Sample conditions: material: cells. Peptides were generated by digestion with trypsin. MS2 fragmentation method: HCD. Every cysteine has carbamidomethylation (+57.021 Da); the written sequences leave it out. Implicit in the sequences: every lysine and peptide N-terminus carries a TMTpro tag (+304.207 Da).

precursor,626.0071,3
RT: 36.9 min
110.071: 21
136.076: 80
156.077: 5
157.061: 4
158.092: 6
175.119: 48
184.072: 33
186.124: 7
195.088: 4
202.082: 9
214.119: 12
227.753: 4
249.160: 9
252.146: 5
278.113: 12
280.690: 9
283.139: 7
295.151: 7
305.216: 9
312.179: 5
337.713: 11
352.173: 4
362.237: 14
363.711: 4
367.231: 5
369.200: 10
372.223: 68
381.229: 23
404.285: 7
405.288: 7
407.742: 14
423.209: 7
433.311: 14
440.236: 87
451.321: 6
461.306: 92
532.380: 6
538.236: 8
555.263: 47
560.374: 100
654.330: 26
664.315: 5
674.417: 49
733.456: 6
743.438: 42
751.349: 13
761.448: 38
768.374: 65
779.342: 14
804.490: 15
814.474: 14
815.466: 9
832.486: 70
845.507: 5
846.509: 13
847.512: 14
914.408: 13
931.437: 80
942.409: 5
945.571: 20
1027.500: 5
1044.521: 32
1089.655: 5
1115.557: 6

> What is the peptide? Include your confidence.
- GVVNSALYNVDAGHR (99%)

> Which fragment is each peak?
175.12 y1+, 312.18 y2+, 369.20 y3+, 440.24 y4+, 555.26 y5+, 654.33 y6+, 768.37 y7+, 931.44 y8+, 1044.52 y9+, 1115.56 y10+, 362.24 b1+, 461.31 b2+, 560.37 b3+, 674.42 b4+, 761.45 b5+, 832.49 b6+, 945.57 b7+, 158.09 y1-NH3+, 295.15 y2-NH3+, 352.17 y3-NH3+, 423.21 y4-NH3+, 538.24 y5-NH3+, 751.35 y7-NH3+, 914.41 y8-NH3+, 1027.50 y9-NH3+, 743.44 b5-H2O+, 814.47 b6-H2O+, 815.47 b6-NH3+, 433.31 a2+, 532.38 a3+, 733.46 a5+, 804.49 a6+, 184.07 int NS-H2O, 186.12 int VN-CO, 195.09 int GH, 202.08 int NS, 214.12 int VN, 278.11 int YN, 110.07 immonium H, 136.08 immonium Y, 305.22 cleaved tag

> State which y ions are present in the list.
y1, y2, y3, y4, y5, y6, y7, y8, y9 and y10.

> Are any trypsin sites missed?
Zero missed sites.